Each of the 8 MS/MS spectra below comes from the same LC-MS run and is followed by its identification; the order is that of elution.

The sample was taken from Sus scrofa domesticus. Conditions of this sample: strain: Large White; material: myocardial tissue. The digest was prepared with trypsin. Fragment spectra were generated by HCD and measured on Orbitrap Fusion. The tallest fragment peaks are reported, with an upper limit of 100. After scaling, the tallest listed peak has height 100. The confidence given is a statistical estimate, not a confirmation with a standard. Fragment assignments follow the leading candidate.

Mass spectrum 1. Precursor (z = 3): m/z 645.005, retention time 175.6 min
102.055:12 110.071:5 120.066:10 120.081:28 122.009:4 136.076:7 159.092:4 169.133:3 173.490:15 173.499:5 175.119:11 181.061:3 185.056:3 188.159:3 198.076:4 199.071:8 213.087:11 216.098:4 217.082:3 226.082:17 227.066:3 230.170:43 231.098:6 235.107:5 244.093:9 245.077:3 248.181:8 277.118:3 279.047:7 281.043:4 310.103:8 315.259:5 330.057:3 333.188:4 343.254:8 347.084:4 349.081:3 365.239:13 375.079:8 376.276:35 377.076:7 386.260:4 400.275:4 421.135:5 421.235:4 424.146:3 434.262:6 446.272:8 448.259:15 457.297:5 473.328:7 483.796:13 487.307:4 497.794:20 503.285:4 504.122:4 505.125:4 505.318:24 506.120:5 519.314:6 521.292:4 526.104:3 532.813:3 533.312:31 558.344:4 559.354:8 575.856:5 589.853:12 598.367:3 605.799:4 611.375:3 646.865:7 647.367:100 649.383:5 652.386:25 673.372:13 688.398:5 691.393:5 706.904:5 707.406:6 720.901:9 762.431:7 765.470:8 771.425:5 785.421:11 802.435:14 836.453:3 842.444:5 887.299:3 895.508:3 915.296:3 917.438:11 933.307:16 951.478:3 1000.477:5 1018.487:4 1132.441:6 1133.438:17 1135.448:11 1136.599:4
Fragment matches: 175.12 [y1]; 333.19 [y3]; 446.27 [y4]; 559.35 [y5]; 688.40 [y6]; 802.44 [y7]; 400.28 [b2]; 457.30 [b3]; 558.34 [b4]; 673.37 [b5]; 917.44 [b7]; 1018.49 [b8]; 785.42 [y7-17]; 1000.48 [b8-18]; 102.06 [E immonium]; 230.17 [cleaved tag]
Match: (tmt)-GLGTDEDTLNEILASR - 90%

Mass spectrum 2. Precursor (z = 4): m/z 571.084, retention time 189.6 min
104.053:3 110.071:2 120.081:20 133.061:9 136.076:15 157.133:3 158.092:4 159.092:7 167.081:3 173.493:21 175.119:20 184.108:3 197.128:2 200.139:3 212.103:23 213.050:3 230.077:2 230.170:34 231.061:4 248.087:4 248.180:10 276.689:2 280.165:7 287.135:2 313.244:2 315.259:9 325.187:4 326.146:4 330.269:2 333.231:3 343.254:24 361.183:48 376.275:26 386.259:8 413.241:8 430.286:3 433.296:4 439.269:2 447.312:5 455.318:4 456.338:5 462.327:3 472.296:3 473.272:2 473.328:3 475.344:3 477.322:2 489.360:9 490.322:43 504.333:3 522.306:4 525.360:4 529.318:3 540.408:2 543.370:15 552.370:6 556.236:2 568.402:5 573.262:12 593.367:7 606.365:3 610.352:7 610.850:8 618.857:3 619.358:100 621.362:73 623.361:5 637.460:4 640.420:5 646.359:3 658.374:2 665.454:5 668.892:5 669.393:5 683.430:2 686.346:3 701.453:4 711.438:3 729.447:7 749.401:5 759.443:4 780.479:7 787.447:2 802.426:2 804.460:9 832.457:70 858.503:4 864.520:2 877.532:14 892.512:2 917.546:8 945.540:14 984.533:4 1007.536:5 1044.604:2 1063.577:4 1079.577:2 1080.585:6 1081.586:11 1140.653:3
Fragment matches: 175.12 [y1]; 361.18 [y3]; 573.26 [y5]; 287.14 [y5^2]; 686.35 [y6]; 522.31 [y7^2]; 1140.65 [y8]; 619.36 [y9^2]; 413.24 [y9^3]; 668.89 [y10^2]; 343.25 [b1]; 490.32 [b2]; 621.36 [b3]; 832.46 [b5]; 945.54 [b6]; 1044.60 [b7]; 158.09 [y1-17]; 556.24 [y5-17]; 610.35 [y9-18^2]; 610.85 [y9-17^2]; 315.26 [a1]; 462.33 [a2]; 593.37 [a3]; 804.46 [a5]; 917.55 [a6]; 184.11 [PN-28 internal]; 197.13 [VP internal]; 212.10 [PN internal]; 325.19 [PNL internal]; 455.32 [PK(tmt) internal]; 552.37 [PPK(tmt) internal]; 568.40 [PK(tmt)I internal]; 665.45 [PPK(tmt)I internal]; 683.43 [K(tmt)IPD internal]; 780.48 [PK(tmt)IPD internal]; 877.53 [PPK(tmt)IPD internal]; 104.05 [M immonium]; 120.08 [F immonium]; 230.17 [cleaved tag]; 669.39 [y10^2 M+1]
Match: (tmt)-LFMPNLVPPK(tmt)IPDGER - 99%

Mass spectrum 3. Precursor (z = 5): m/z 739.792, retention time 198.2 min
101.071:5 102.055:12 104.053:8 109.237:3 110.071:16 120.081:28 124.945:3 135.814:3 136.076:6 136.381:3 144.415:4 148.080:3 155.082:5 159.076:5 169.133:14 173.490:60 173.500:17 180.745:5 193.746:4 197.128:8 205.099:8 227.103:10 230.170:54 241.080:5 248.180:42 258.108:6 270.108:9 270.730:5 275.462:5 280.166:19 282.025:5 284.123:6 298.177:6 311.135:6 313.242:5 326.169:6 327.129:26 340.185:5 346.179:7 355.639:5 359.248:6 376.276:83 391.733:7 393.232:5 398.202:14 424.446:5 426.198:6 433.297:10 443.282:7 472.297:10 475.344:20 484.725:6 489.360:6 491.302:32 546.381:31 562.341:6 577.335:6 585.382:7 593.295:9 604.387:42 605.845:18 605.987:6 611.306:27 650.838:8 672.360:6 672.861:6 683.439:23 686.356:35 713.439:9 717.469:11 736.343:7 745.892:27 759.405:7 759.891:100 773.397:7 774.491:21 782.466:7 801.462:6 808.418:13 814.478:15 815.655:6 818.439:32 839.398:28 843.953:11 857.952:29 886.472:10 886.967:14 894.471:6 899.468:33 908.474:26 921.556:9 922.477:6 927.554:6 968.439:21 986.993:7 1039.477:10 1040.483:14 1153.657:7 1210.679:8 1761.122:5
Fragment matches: 376.28 [y1]; 475.34 [y2]; 546.38 [y3]; 683.44 [y4]; 814.48 [y5]; 1153.66 [y8]; 577.34 [y8^2]; 1210.68 [y9]; 605.85 [y9^2]; 818.44 [y14^2]; 650.84 [b10^2]; 686.36 [b11^2]; 759.89 [b12^2]; 808.42 [b13^2]; 857.95 [b14^2]; 908.47 [b15^2]; 359.25 [y1-17]; 899.47 [b15-18^2]; 258.11 [EGA internal]; 270.11 [PGD internal]; 280.17 [PVT-18 internal]; 284.12 [GPE internal]; 298.18 [PVT internal]; 327.13 [PGDG internal]; 340.19 [PEL internal]; 346.18 [TML internal]; 426.20 [PGDGV internal]; 101.07 [Q immonium]; 102.06 [E immonium]; 104.05 [M immonium]; 110.07 [H immonium]; 120.08 [F immonium]; 230.17 [cleaved tag]
Match: (tmt)-SQAEDVRVEGAFPVTMLPGDGVGPELMHAVK(tmt) - 99%
Likely co-fragmented peptide: (tmt)-YMSPMEAQEFGILDK(tmt), 3+, precursor 739.72. Ions: 491.30 [y2]; 604.39 [y3]; 611.31 [b3]; 717.47 [y4]; 774.49 [y5]; 839.40 [b5]; 921.56 [y6]; 968.44 [b6]; 1039.48 [b7]

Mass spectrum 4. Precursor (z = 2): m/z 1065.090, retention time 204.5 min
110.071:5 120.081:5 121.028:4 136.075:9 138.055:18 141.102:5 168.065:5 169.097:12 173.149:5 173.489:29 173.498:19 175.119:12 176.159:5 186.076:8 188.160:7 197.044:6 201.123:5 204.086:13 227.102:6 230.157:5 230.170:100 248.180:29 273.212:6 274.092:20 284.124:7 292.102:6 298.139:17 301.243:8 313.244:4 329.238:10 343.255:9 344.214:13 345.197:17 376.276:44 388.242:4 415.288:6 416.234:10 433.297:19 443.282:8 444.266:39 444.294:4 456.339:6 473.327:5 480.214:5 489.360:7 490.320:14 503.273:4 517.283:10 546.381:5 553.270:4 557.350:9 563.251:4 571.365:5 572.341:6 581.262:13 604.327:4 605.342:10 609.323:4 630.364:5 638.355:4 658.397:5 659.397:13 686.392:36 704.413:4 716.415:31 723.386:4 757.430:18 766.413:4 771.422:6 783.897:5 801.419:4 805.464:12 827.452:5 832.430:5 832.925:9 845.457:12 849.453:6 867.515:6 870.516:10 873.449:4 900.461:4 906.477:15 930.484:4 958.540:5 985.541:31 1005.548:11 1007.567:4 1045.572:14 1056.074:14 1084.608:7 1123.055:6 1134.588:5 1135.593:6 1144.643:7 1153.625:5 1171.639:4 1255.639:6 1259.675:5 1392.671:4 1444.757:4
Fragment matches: 376.28 [y1]; 433.30 [y2]; 659.40 [y4]; 716.42 [y5]; 845.46 [y6]; 958.54 [y7]; 1045.57 [y8]; 1144.64 [y9]; 1259.68 [y10]; 329.24 [b1]; 444.27 [b2]; 557.35 [b3]; 686.39 [b4]; 757.43 [b5]; 870.52 [b6]; 985.54 [b7]; 1084.61 [b8]; 1171.64 [b9]; 415.29 [y2-18]; 827.45 [y6-18]; 1153.63 [b9-18]; 301.24 [a1]; 658.40 [a4]; 284.12 [EGP internal]; 230.17 [cleaved tag]
Match: (tmt)-VDIEALDVSLEGPEGK(tmt) - 99%

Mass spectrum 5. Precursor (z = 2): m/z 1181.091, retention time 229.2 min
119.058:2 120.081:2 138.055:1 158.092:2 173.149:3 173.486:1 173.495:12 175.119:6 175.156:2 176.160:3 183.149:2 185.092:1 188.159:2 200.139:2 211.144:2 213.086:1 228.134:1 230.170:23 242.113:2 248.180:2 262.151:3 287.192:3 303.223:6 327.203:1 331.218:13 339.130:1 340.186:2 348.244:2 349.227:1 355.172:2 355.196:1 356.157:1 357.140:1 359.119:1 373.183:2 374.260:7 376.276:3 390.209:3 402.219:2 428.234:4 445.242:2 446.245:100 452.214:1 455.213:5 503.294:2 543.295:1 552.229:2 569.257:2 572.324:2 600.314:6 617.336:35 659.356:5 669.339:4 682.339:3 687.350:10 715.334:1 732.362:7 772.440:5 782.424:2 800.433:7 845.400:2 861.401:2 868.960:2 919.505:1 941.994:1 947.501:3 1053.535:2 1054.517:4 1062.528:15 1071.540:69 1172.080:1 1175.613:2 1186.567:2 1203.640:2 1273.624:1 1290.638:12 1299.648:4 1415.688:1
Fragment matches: 175.12 [y1]; 262.15 [y2]; 390.21 [y3]; 503.29 [y4]; 617.34 [y5]; 732.36 [y6]; 861.40 [y7]; 1071.54 [y9]; 1186.57 [y10]; 1299.65 [y11]; 331.22 [b1]; 446.25 [b2]; 543.30 [b3]; 600.31 [b4]; 687.35 [b5]; 800.43 [b6]; 947.50 [b7]; 1062.53 [b8]; 1175.61 [b9]; 1290.64 [b10]; 158.09 [y1-17]; 373.18 [y3-17]; 715.33 [y6-17]; 1053.54 [y9-18]; 1054.52 [y9-17]; 428.23 [b2-18]; 669.34 [b5-18]; 782.42 [b6-18]; 303.22 [a1]; 572.32 [a4]; 659.36 [a5]; 772.44 [a6]; 919.51 [a7]; 1172.08 [precursor-18^2]; 183.15 [PL-28 internal]; 185.09 [DP-28 internal]; 200.14 [NI-28 internal]; 211.14 [PL internal]; 213.09 [DP internal]; 228.13 [NI internal]; 242.11 [PGS internal]; 340.19 [PLE internal]; 355.20 [PGSI internal]; 357.14 [DPGS internal]; 359.12 [EDN internal]; 455.21 [DPLE internal]; 569.26 [PLEDN internal]; 682.34 [PLEDNI internal]; 120.08 [F immonium]; 230.17 [cleaved tag]
Match: (tmt)-TDPGSIFDIDPLEDNIQSR - 99%

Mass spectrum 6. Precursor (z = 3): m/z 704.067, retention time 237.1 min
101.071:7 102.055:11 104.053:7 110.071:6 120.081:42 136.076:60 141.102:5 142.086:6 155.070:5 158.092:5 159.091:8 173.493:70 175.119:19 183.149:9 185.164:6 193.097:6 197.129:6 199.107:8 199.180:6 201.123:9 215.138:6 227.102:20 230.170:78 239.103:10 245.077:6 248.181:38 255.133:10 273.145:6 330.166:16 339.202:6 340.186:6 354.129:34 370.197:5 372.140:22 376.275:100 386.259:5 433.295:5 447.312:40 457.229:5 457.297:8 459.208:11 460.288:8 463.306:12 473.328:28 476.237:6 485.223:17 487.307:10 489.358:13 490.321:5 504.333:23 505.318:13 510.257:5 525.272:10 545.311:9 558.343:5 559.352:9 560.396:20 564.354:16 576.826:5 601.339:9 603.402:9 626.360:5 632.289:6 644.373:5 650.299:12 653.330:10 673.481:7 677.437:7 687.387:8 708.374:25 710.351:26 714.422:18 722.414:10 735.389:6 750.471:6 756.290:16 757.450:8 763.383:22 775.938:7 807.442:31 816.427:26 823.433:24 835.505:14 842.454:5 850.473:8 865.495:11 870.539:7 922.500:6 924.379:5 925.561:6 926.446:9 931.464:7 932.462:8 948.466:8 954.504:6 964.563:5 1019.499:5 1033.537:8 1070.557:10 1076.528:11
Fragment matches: 376.28 [y1]; 504.33 [y2]; 603.40 [y3]; 750.47 [y4]; 865.50 [y5]; 964.56 [y6]; 545.31 [b3]; 708.37 [b4]; 807.44 [b5]; 1033.54 [b7]; 487.31 [y2-17]; 340.19 [PEI internal]; 457.23 [EIVD internal]; 101.07 [Q immonium]; 102.06 [E immonium]; 120.08 [F immonium]; 136.08 [Y immonium]; 230.17 [cleaved tag]
Match: (tmt)-VSEYVPEIVDFVQK(tmt) - 99%

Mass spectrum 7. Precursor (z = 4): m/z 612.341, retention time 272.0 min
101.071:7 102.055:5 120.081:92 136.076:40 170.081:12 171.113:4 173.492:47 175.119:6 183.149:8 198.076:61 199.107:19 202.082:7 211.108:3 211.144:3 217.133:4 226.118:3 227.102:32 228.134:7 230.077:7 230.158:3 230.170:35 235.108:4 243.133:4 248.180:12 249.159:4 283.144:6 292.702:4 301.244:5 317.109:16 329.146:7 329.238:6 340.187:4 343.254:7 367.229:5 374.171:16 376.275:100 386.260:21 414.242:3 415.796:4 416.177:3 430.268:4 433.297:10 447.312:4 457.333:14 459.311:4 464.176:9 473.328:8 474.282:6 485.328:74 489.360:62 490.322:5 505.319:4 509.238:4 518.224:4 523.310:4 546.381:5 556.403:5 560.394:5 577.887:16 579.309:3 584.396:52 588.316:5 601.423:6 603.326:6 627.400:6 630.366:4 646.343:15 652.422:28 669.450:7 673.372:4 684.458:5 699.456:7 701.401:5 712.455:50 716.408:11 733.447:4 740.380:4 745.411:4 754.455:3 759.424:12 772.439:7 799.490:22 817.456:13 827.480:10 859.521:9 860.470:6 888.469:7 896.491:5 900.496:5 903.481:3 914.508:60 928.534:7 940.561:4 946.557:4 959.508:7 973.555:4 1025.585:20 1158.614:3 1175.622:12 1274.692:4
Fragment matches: 376.28 [y1]; 489.36 [y2]; 652.42 [y3]; 799.49 [y4]; 928.53 [y5]; 1025.59 [y6]; 329.24 [b1]; 386.26 [b2]; 485.33 [b3]; 584.40 [b4]; 712.46 [b5]; 859.52 [b6]; 946.56 [b7]; 1175.62 [b9]; 1274.69 [b10]; 301.24 [a1]; 457.33 [a3]; 556.40 [a4]; 684.46 [a5]; 199.11 [PE-28 internal]; 202.08 [SN internal]; 227.10 [PE internal]; 228.13 [VQ internal]; 230.08 [ND internal]; 235.11 [FS internal]; 317.11 [SND internal]; 329.15 [NDV internal]; 374.17 [FPE internal]; 416.18 [SNDV internal]; 464.18 [FSND internal]; 101.07 [Q immonium]; 102.06 [E immonium]; 120.08 [F immonium]; 136.08 [Y immonium]; 230.17 [cleaved tag]
Match: (tmt)-VGVVQFSNDVFPEFYLK(tmt) - 99%

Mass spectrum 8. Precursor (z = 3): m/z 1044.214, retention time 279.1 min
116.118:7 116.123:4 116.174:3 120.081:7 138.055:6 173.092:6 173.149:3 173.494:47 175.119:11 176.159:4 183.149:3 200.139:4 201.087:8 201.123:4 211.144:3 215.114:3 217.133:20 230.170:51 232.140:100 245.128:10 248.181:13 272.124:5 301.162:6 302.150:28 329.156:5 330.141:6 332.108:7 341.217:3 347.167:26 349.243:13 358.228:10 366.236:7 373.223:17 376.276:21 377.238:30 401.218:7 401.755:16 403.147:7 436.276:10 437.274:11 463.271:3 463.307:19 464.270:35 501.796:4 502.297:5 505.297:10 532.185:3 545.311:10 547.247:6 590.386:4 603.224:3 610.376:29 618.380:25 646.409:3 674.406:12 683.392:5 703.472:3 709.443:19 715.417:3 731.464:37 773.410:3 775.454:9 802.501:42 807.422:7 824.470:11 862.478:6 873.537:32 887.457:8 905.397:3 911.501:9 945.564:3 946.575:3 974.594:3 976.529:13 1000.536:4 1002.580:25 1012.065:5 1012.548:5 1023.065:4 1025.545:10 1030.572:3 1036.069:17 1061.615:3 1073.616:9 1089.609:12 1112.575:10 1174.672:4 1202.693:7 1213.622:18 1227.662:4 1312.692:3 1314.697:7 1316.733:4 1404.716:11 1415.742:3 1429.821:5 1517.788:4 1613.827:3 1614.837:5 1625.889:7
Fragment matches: 376.28 [y1]; 463.31 [y2]; 610.38 [y3]; 709.44 [y4]; 824.47 [y5]; 911.50 [y6]; 1025.55 [y7]; 1112.58 [y8]; 1213.62 [y9]; 1312.69 [y10]; 1613.83 [y13]; 807.42 [y13^2]; 358.23 [b1]; 505.30 [b2]; 618.38 [b3]; 731.46 [b4]; 802.50 [b5]; 873.54 [b6]; 1002.58 [b7]; 1073.62 [b8]; 1174.67 [b9]; 1404.72 [b11]; 590.39 [a3]; 703.47 [a4]; 272.12 [AAE internal]; 302.15 [PFG internal]; 332.11 [TDD internal]; 401.22 [PFGV internal]; 403.15 [ATDD internal]; 120.08 [F immonium]; 230.17 [cleaved tag]; 1614.84 [y13 M+1]
Match: (tmt)-QFLLAAEATDDIPFGVTSNSDVFSK(tmt) - 99%